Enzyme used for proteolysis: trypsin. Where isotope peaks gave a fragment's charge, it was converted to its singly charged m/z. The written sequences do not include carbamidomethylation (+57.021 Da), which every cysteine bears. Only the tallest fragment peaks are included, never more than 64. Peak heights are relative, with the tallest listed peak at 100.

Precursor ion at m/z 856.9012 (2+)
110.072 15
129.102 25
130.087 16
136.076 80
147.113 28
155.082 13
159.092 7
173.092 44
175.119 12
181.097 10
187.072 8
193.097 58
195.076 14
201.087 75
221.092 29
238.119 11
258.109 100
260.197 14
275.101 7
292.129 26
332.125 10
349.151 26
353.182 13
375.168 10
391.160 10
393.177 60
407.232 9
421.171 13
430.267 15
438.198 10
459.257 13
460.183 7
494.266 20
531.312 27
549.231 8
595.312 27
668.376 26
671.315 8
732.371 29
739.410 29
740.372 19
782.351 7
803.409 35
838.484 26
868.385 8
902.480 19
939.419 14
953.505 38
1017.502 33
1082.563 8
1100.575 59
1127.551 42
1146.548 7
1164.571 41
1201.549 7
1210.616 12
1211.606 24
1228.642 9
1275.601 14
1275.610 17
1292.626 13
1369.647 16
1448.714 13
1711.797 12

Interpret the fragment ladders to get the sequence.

The uncharged mass of the precursor at m/z 856.9012 (2+) is 1711.788 Da.

The y ions, taken from the C-terminus, build up from water plus a proton (19.018):
y1 147.113: +128.095 = K
y2 260.197: +113.084 = L/I
y3 407.232: +147.035 = M(+15.99)
y4 494.266: +87.034 = S
y5 595.312: +101.046 = T
y6 732.371: +137.059 = H
y7 803.409: +71.038 = A
y8 902.480: +99.071 = V
y9 1017.502: +115.022 = D
y10 1164.571: +147.069 = F
y11 1292.626: +128.055 = Q
Step from the last y ion to MH+: 420.17 = a stretch that the mass alone does not identify

b ladder, starting at 1.007 for a proton, read from the N-terminus:
b2 201.087: +200.080 = a gap that may be A + E (this step gives no order)
b3 258.109: +57.022 = G
b4 421.171: +163.062 = Y
b5 549.231: +128.060 = Q

These singly charged ions give only part of the sequence: [200.080 Da]GYQFDVAHTSM(ox)LK. L is written for L/I.

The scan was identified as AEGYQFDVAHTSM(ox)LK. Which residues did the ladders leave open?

- AE: calculated 200.080, observed 200.080
Its calculated mass is 1711.788 Da, and the precursor gives 1711.788.

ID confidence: almost certain, 99%
Ions assigned: immonium H at 110.072, y(1)-H2O at 129.102, y(1)-NH3 at 130.087, immonium Y at 136.076, y(1) at 147.113, a(2) at 173.092, EG internal at 187.072, GY-CO internal at 193.097, b(2) at 201.087, GY internal at 221.092, b(3) at 258.109, y(2) at 260.197, YQ internal at 292.129, GYQ internal at 349.151, QFD internal at 391.160, a(4) at 393.177, y(3) at 407.232, b(4) at 421.171, y(4)-CH4SO at 430.267, y(4) at 494.266, y(5)-CH4SO at 531.312, b(5) at 549.231, y(5) at 595.312, y(6)-CH4SO at 668.376, y(6) at 732.371, y(7)-CH4SO at 739.410, y(7) at 803.409, y(8)-CH4SO at 838.484, y(8) at 902.480, y(9)-CH4SO at 953.505, y(9) at 1017.502, y(10)-CH4SO at 1100.575, y(10) at 1164.571, y(11)-NH3 at 1275.601, y(11) at 1292.626, y(13)-CH4SO at 1448.714